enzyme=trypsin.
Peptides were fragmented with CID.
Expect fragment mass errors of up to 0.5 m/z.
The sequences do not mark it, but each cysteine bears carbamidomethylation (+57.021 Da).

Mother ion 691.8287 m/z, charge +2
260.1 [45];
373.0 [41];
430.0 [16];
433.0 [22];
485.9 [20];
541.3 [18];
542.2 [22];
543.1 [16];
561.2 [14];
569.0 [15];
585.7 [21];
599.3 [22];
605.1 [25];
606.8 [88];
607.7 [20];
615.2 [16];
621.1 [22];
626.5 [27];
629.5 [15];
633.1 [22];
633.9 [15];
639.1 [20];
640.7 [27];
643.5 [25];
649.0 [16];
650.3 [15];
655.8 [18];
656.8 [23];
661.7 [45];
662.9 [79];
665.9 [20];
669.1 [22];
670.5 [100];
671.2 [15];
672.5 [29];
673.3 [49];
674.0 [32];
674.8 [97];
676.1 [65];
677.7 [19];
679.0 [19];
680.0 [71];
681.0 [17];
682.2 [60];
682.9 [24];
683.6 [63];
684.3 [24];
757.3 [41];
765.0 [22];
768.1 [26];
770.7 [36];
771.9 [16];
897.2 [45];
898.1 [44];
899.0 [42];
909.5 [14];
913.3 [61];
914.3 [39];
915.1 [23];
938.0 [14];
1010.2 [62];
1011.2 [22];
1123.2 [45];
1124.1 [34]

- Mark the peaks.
  639.1 -> y5; 768.1 -> y6; 897.2 -> y7; 1010.2 -> y8; 1123.2 -> y9; 260.1 -> b2; 373.0 -> b3; 485.9 -> b4; 615.2 -> b5; 621.1 -> y5-H2O; 682.9 -> prec-H2O^2; 1011.2 -> y8 isotope; 1124.1 -> y9 isotope

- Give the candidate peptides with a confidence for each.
  * MQILEEAEEYK: 0.95